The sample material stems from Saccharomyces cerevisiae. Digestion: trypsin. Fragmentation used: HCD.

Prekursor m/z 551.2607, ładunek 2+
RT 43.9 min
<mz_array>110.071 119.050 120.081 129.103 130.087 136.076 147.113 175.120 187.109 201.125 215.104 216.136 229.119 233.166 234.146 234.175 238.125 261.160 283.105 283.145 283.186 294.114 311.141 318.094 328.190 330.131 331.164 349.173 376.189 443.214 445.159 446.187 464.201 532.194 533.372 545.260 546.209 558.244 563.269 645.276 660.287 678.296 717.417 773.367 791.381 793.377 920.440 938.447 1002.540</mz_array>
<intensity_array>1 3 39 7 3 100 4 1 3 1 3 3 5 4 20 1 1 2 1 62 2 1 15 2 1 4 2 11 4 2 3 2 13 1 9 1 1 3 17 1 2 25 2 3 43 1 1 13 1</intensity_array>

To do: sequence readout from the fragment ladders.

The 2+ precursor ion, m/z 551.2607, has neutral mass 1100.507 Da.

y ions in order from the C-terminus, measured from water plus a proton (19.018):
y1 147.113: +128.095 = K
y2 234.146: +87.033 = S
y3 349.173: +115.027 = D
y4 464.201: +115.028 = D
y5 563.269: +99.068 = V
y6 678.296: +115.027 = D
y7 791.381: +113.085 = L/I
y8 938.447: +147.066 = F
Final y -> MH+: 163.07 = Y

Matched to YFLDVDDSK, 1100.503 Da calc. The masses do not tell L from I, so that choice is not read from the ladders.

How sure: very strong
Peak identities: 120.081 (F immonium) | 129.103 (y1-H2O) | 130.087 (y1-NH3) | 136.076 (Y immonium) | 147.113 (y1) | 187.109 (internal DV-CO) | 201.125 (internal LD-CO) | 215.104 (internal DV) | 216.136 (y2-H2O) | 229.119 (internal LD) | 233.166 (internal FL-CO) | 234.146 (y2) | 261.160 (internal FL) | 283.145 (a2) | 311.141 (b2) | 318.094 (internal DDS) | 328.190 (internal LDV) | 330.131 (internal DVD) | 331.164 (y3-H2O) | 349.173 (y3) | 376.189 (internal FLD) | 443.214 (internal LDVD) | 445.159 (internal DVDD) | 446.187 (y4-H2O) | 464.201 (y4) | 545.260 (y5-H2O) | 563.269 (y5) | 660.287 (y6-H2O) | 678.296 (y6) | 773.367 (y7-H2O) | 791.381 (y7) | 920.440 (y8-H2O) | 938.447 (y8)